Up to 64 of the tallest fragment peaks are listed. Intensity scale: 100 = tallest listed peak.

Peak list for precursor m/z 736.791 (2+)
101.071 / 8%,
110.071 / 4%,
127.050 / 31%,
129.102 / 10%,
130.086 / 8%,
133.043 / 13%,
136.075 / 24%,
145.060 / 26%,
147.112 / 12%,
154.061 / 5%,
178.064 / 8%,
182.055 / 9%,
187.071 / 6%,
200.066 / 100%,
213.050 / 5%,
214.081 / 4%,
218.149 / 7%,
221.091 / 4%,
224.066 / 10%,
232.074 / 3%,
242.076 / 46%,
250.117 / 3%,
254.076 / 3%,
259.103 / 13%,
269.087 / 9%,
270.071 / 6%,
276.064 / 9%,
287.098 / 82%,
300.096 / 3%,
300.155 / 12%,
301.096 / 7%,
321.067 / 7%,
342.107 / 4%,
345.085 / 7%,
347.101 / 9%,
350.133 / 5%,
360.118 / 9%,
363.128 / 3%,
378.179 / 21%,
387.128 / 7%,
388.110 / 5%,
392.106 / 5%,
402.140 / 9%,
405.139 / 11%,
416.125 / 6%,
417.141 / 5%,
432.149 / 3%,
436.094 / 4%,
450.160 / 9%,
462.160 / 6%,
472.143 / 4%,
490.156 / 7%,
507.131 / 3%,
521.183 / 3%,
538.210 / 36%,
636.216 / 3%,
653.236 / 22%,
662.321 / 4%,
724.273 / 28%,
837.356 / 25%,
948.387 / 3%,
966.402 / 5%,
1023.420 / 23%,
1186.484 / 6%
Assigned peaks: 147.112 = y1 +K, 218.149 = y2 +A, 378.179 = y3 +C(cam), 538.210 = y4 +C(cam), 653.236 = y5 +D, 724.273 = y6 +A, 837.356 = y7 +L, 966.402 = y8 +E, 1023.420 = y9 +G, 1186.484 = y10 +Y, 287.098 = b2 +(cam)-DN, 450.160 = b3 +Y, 129.102 = y1-H2O, 130.086 = y1-NH3, 521.183 = y4-NH3, 948.387 = y8-H2O, 269.087 = b2-H2O, 270.071 = b2-NH3, 432.149 = b3-H2O, 490.156 = b4-NH3, 145.060 = a1, 259.103 = a2, 187.071 = internal GE, 221.091 = internal YG, 232.074 = internal C(cam)A, 276.064 = internal DC(cam), 300.155 = internal GEL, 321.067 = internal C(cam)C(cam), 347.101 = internal ADC(cam), 350.133 = internal YGE, 392.106 = internal C(cam)C(cam)A, 436.094 = internal DC(cam)C(cam), 507.131 = internal ADC(cam)C(cam), 133.043 = Imm-C(cam), 136.075 = Imm-Y
Proposed peptide: (cam)-DNYGELADC(cam)C(cam)AK
Confidence: 35%
Other candidates: D(cam)NYGELADC(cam)C(cam)AK (30%)
Neutral mass: 1471.567 Da

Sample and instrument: Taxon: Rattus norvegicus. The study defines the protein composition of scent marks deposited by female rats and compares it with voided urine and clitoral gland extracts to identify the tissue origin of scent proteins. Samples come from Brown Norway and Wistar Han laboratory females and from wild-caught females, and were analysed by label-free quantitative proteomics. The sample: method: nanoLC-MS/MS, data-dependent acquisition, label-free. The digesting enzyme was trypsin.